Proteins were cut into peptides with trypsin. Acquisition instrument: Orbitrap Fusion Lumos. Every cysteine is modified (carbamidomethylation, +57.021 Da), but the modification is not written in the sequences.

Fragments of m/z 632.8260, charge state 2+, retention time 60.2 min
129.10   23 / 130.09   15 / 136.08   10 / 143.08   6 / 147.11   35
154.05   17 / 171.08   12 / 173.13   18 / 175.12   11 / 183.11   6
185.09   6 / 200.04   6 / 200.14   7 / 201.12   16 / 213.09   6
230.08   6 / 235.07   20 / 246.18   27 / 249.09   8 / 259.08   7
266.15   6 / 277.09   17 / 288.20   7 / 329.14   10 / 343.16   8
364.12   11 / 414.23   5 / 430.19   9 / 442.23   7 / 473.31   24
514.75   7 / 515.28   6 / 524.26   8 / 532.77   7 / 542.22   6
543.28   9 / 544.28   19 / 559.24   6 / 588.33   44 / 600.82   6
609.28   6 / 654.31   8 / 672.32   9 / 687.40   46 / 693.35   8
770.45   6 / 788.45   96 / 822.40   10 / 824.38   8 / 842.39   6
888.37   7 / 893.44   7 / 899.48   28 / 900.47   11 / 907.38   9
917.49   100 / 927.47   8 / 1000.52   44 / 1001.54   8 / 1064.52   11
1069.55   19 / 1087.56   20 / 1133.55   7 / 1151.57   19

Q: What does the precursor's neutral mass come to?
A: 1263.637 Da = 2 × (m/z − 1.00728).

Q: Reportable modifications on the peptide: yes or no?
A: Yes, it is modified: oxidation on M3.

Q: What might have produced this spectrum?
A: LSM[+15.9949]ETVDNIVK (99%)

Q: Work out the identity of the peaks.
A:
147.11: y(1)
246.18: y(2)
473.31: y(4)
588.33: y(5)
687.40: y(6)
788.45: y(7)
917.49: y(8)
1064.52: y(9)
532.77: y(9) 2+
1151.57: y(10)
201.12: b(2)
129.10: y(1)-H2O
130.09: y(1)-NH3
770.45: y(7)-H2O
899.48: y(8)-H2O
900.47: y(8)-NH3
1000.52: y(9)-CH4SO
1087.56: y(10)-CH4SO
1133.55: y(10)-H2O
183.11: b(2)-H2O
842.39: b(8)-CH4SO
888.37: b(8)-H2O
173.13: a(2)
600.82: precursor-CH4SO 2+
230.08: int. DN
235.07: int. SM[+15.9949]
249.09: int. M[+15.9949]E-CO
259.08: int. M[+15.9949]E-H2O
277.09: int. M[+15.9949]E
329.14: int. VDN
343.16: int. DNI
364.12: int. SM[+15.9949]E
430.19: int. TVDN
442.23: int. VDNI

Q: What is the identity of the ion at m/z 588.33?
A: The peak at m/z 588.33 is the ion y(5), which here means the last 5 residues (DNIVK), charge 1+.

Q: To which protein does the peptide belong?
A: EF-hand domain-containing protein (g.16952, A0A1B6EK53, Cuerna arida), residues 70 to 80 (shared; other genes: 2).

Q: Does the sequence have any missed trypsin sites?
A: None were missed.

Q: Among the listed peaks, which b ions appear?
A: b2.